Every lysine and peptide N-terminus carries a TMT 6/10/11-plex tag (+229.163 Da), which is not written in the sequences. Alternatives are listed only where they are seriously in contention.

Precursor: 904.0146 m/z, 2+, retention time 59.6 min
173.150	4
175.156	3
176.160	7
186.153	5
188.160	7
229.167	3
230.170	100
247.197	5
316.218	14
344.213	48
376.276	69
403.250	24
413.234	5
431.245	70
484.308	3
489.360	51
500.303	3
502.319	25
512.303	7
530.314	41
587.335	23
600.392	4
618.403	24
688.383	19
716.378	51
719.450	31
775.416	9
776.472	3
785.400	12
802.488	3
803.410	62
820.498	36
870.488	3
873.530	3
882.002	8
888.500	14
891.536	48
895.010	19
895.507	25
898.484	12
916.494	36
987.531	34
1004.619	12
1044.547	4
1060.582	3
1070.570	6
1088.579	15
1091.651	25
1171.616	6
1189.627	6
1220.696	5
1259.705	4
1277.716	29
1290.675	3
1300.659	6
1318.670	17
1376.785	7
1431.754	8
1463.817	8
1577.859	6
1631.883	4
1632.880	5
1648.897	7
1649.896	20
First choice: NSVGESIATTELK (99%)
PTMs: only the fixed ones
Formula: C72[13C]8H137N17[15N]2O27
Explained intensity: 92%
Backbone bonds with an ion: 12 of 12
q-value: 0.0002
Precursor neutral mass: 1806.015 Da
Residues the ladder does not order: none
Fragment matches: {"230.170": "whole tag", "431.245": "b2", "376.276": "y1", "803.410": "b6", "489.360": "y2", "716.378": "b5", "344.213": "b1", "891.536": "y6", "530.314": "b3", "820.498": "y5", "916.494": "b7", "987.531": "b8", "719.450": "y4", "1277.716": "y10", "502.319": "a3", "1091.651": "y8", "895.507": "p-NH3²⁺", "403.250": "a2", "618.403": "y3", "587.335": "b4", "895.010": "p-H2O²⁺", "688.383": "a5", "1318.670": "b11", "1088.579": "b9", "888.500": "a7", "316.218": "a1", "1004.619": "y7", "898.484": "b7-H2O", "785.400": "b6-H2O", "775.416": "a6", "1463.817": "y12", "1431.754": "b12", "1376.785": "y11", "512.303": "b3-H2O", "1189.627": "b10", "1070.570": "b9-H2O", "1171.616": "b10-H2O", "1300.659": "b11-H2O", "413.234": "b2-H2O", "1220.696": "y9", "600.392": "y3-H2O", "1259.705": "y10-H2O", "873.530": "y6-H2O", "1290.675": "a11", "802.488": "y5-H2O", "1060.582": "a9"}

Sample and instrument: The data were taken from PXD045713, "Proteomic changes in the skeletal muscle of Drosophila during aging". The sample was prepared from Drosophila melanogaster. Sample conditions: run type: fraction series; strain: w1118; material: thorax (skeletal muscle), male; mixed conditions: age 1 week and 8 weeks; fraction: 12. The digest was prepared with trypsin. Acquired on Orbitrap Fusion with HCD.